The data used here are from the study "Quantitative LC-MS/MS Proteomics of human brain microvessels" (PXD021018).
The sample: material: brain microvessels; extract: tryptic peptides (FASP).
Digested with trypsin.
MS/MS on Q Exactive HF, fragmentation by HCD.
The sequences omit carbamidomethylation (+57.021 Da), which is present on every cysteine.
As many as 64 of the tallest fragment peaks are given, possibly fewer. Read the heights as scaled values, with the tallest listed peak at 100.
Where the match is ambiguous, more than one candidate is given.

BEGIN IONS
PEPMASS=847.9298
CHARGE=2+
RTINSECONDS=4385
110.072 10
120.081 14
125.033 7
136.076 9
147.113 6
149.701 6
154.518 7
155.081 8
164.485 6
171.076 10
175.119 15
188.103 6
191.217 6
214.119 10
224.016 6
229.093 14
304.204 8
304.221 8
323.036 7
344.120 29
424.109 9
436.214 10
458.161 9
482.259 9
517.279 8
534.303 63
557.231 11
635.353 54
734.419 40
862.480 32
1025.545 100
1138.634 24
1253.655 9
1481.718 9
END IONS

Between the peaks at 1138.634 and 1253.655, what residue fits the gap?
The residue matching the gap of 115.021 is aspartate (D), residue mass 115.027.

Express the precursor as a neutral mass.
The expression (m/z − 1.00728) × 2 evaluates to 1693.845 Da.

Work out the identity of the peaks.
- y1, 175.12
- y4, 534.30
- y5, 635.35
- y6, 734.42
- y7, 862.48
- y8, 1025.55
- y9, 1138.63
- y10, 1253.66
- b2, 214.12
- b5, 557.23
- y4-NH3, 517.28
- int. NN, 229.09
- int. NND, 344.12
- int. NNND, 458.16
- imm(Y), 136.08

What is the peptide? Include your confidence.
VNNNDIYQVTPVYR (0.99)

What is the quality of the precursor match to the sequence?
Calculated m/z 847.9285 implies an error of +1.6 ppm.

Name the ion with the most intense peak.
The annotation at m/z 1025.545 is y8, which stands for the last 8 residues (YQVTPVYR), charge 1+.

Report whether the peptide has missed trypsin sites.
The peptide contains none.